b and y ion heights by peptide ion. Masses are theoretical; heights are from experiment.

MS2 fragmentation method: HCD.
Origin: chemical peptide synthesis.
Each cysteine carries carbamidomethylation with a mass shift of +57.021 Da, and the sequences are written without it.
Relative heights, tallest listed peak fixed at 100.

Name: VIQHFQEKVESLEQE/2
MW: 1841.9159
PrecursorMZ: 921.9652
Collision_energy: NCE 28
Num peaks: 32
148.060 25 y1
213.160 25 b2
276.119 100 y2
341.218 35 b3
405.162 35 y3
478.277 50 b4
518.246 15 y4
555.309 5 b9(2+)
605.278 25 y5
619.830 20 b10(2+)
625.346 50 b5
663.346 15 b11(2+)
719.888 25 b12(2+)
734.320 20 y6
751.860 35 y12(2+)
753.404 45 b6
784.409 50 b13(2+)
815.889 25 y13(2+)
833.389 10 y7
848.439 60 b14(2+)
882.447 55 b7
961.484 25 y8
1010.542 30 b8
1090.526 20 y9
1109.610 30 b9
1218.585 20 y10
1238.653 45 b10
1325.685 10 b11
1365.653 25 y11
1438.769 30 b12
1502.712 20 y12
1567.812 25 b13

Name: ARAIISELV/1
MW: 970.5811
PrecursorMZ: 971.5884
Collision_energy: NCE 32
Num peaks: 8
228.146 24 b2
231.170 5 y2
299.183 14 b3
412.267 19 b4
525.351 22 b5
612.383 16 b6
741.425 100 b7
854.509 46 b8

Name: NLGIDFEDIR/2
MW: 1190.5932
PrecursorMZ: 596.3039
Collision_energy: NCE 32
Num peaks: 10
175.119 6 y1
228.134 46 b2
285.156 24 b3
288.203 48 y2
403.230 5 y3
532.273 5 y4
679.341 24 y5
794.368 46 y6
907.452 14 y7
964.473 100 y8

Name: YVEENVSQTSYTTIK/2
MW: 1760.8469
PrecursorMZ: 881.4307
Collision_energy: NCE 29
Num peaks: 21
147.113 8 y1
260.197 5 y2
263.139 32 b2
361.245 9 y3
392.182 14 b3
462.292 11 y4
521.224 8 b4
625.356 9 y5
635.267 9 b5
712.388 13 y6
734.336 11 b6
750.365 2 y13(2+)
813.435 27 y7
941.494 16 y8
1028.526 100 y9
1050.474 2 b9
1127.594 20 y10
1241.637 26 y11
1370.680 18 y12
1499.722 26 y13
1598.791 2 y14

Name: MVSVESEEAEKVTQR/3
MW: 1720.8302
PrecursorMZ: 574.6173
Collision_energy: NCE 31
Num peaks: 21
175.119 3 y1
231.116 17 b2
303.178 1 y2
318.148 4 b3
404.225 7 y3
416.238 1 y7(2+)
480.759 2 y8(2+)
503.294 6 y4
545.280 3 y9(2+)
588.796 16 y10(2+)
631.389 6 y5
653.318 29 y11(2+)
702.852 13 y12(2+)
746.368 100 y13(2+)
760.431 6 y6
795.902 15 y14(2+)
831.468 8 y7
960.511 6 y8
1089.553 3 y9
1176.585 5 y10
1305.628 3 y11

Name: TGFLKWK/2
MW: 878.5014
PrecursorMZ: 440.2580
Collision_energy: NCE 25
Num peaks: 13
147.113 25 y1
159.076 59 b2
306.145 52 b3
333.192 48 y2
361.223 95 y5(2+)
389.734 100 y6(2+)
419.229 11 b4
461.287 48 y3
547.324 8 b5
574.371 99 y4
721.440 77 y5
733.403 20 b6
778.461 65 y6

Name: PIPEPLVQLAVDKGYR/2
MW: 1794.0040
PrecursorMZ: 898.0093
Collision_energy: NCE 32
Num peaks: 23
175.119 3 y1
211.144 23 b2
308.197 1 b3
395.204 4 y3
437.239 13 b4
523.299 26 y4
525.291 1 y9(2+)
574.825 9 y10(2+)
631.367 3 y11(2+)
638.326 7 y5
679.893 100 y12(2+)
737.394 8 y6
744.414 5 y13(2+)
792.941 68 y14(2+)
808.431 21 y7
849.483 5 y15(2+)
921.515 18 y8
1049.574 28 y9
1148.642 17 y10
1261.726 4 y11
1358.779 40 y12
1487.822 3 y13
1584.874 25 y14

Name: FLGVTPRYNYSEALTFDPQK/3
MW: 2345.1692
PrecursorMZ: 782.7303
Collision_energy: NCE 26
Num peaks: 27
147.113 2 y1
261.160 25 b2
318.181 15 b3
372.224 33 y3
417.250 4 b4
487.251 6 y4
518.297 3 b5
606.314 1 b10(2+)
634.320 11 y5
649.830 1 b11(2+)
714.351 4 b12(2+)
735.367 25 y6
749.870 5 b13(2+)
848.451 12 y7
856.936 2 b15(2+)
914.947 15 y15(2+)
919.488 10 y8
965.471 32 y16(2+)
1015.005 7 y17(2+)
1043.516 100 y18(2+)
1048.531 7 y9
1100.058 8 y19(2+)
1135.563 4 y10
1211.621 2 b10
1298.653 1 b11
1427.695 2 b12
1498.733 3 b13

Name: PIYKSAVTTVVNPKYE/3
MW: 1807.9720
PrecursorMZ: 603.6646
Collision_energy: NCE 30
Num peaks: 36
148.060 15 y1
211.144 21 b2
268.639 1 y4(2+)
295.171 1 b5(2+)
311.124 22 y2
325.661 2 y5(2+)
374.207 8 b3
375.195 4 y6(2+)
380.224 6 b7(2+)
430.747 7 b8(2+)
439.219 17 y3
475.253 1 y8(2+)
481.271 22 b9(2+)
502.302 7 b4
530.805 10 b10(2+)
536.271 100 y4
580.340 3 b11(2+)
589.334 4 b5
637.361 1 b12(2+)
650.314 45 y5
660.372 6 b6
718.393 2 y13(2+)
749.383 46 y6
759.440 18 b7
799.925 3 y14(2+)
831.467 3 b15(2+)
848.451 16 y7
856.467 3 y15(2+)
860.488 9 b8
949.499 12 y8
961.535 18 b9
1050.547 6 y9
1060.604 10 b10
1159.672 2 b11
1273.715 2 b12
1307.684 1 y12

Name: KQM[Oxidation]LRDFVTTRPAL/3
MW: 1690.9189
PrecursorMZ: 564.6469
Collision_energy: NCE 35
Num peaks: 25
132.102 17 y1
203.139 2 y2
257.161 7 b2
300.192 24 y3
329.698 2 y6(2+)
337.194 2 b5(2+)
394.708 15 b6(2+)
456.293 7 y4
468.242 13 b7(2+)
510.280 7 y9(2+)
517.776 9 b8(2+)
557.341 26 y5
568.300 2 b9(2+)
588.330 11 y10(2+)
618.824 2 b10(2+)
644.872 26 y11(2+)
658.388 87 y6
673.381 7 b5
696.874 4 b11(2+)
718.390 63 y12(2+)
757.457 24 y7
782.419 100 y13(2+)
788.408 7 b6
904.525 20 y8
1019.552 7 y9

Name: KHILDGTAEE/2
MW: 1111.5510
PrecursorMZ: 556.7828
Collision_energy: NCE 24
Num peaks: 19
148.060 47 y1
266.161 9 b2
277.103 22 y2
348.140 9 y3
379.245 20 b3
383.216 3 b7(2+)
418.735 16 b8(2+)
449.188 2 y4
483.256 100 b9(2+)
492.329 18 b4
506.209 6 y5
607.356 15 b5
621.236 9 y6
664.378 3 b6
734.320 12 y7
765.425 15 b7
836.462 46 b8
847.404 4 y8
965.505 39 b9

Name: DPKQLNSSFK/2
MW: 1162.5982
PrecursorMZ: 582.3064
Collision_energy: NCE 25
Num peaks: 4
476.267 7 y8(2+)
524.793 100 y9(2+)
695.372 2 y6
823.431 5 y7